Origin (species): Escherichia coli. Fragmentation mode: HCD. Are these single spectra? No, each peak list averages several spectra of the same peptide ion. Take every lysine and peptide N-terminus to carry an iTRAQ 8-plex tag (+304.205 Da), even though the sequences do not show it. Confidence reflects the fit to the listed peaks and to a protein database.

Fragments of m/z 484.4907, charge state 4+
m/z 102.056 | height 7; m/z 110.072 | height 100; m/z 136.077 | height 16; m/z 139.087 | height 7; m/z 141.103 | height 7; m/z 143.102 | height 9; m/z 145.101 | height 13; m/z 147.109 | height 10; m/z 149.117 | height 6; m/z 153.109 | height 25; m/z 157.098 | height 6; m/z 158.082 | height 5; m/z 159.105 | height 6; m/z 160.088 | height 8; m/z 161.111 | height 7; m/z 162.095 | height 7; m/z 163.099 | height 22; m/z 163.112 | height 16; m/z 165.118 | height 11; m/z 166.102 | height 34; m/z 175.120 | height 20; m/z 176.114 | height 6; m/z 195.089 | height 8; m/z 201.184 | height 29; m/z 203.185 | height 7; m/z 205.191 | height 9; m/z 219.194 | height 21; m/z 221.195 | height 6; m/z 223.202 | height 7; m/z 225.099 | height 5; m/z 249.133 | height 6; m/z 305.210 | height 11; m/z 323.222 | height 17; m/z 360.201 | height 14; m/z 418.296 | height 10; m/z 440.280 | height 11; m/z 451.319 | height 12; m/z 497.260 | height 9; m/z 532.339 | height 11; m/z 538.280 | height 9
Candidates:
- LNFSHGDYAEHGQR: high, 90%
PTMs: only the fixed ones | Theoretical neutral mass: 1933.9338 Da | Bonds covered: 6 of 13 | Protein: Pyruvate kinase I (pykF, P0AD61) | Organism: Escherichia coli
Labelled peaks: y1+ at 175.12, y3+ at 360.20, y4+ at 497.26, y4++ at 249.13, b1+ at 418.30, b2+ at 532.34, b7++ at 538.28, E immonium at 102.06, H immonium at 110.07, Y immonium at 136.08, cleaved tag at 305.21